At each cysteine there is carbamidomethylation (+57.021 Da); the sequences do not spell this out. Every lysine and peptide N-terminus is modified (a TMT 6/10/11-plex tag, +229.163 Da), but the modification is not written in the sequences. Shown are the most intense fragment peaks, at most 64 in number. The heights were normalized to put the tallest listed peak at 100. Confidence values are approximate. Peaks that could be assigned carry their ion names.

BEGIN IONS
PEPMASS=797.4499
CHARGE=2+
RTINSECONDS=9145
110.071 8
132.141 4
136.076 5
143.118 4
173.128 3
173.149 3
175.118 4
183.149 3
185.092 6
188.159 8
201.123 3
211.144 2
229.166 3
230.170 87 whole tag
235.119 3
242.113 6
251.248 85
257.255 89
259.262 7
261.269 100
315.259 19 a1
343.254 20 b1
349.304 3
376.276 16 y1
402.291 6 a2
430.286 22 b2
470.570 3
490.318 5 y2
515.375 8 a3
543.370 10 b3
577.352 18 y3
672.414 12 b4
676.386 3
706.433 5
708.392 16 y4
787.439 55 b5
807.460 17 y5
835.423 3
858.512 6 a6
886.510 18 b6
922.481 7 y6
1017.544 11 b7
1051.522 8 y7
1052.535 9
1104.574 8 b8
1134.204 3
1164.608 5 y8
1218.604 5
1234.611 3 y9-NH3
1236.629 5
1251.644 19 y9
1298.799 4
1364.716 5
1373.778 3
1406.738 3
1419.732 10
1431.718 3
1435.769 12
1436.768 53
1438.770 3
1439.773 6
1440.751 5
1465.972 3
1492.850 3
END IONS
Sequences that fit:
1. LSIEDVMSNK, high, 99%
Mods: only the fixed ones | Chemical formula: C63[13C]8H122N14[15N]2O22S | Monoisotopic mass: 1592.8849 Da | Precursor error: +0.2 ppm | Share of listed intensity explained: 44% | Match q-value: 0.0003 | Protein match: non-specific serine/threonine protein kinase (MGAL_10B001081, A0A8B6HD03) | Organism: Mytilus galloprovincialis | Order taken from the database: none

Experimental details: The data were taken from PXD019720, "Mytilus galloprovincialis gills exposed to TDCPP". Source organism: Mytilus galloprovincialis. The protease used was trypsin. The peptides were measured on LTQ Orbitrap Elite.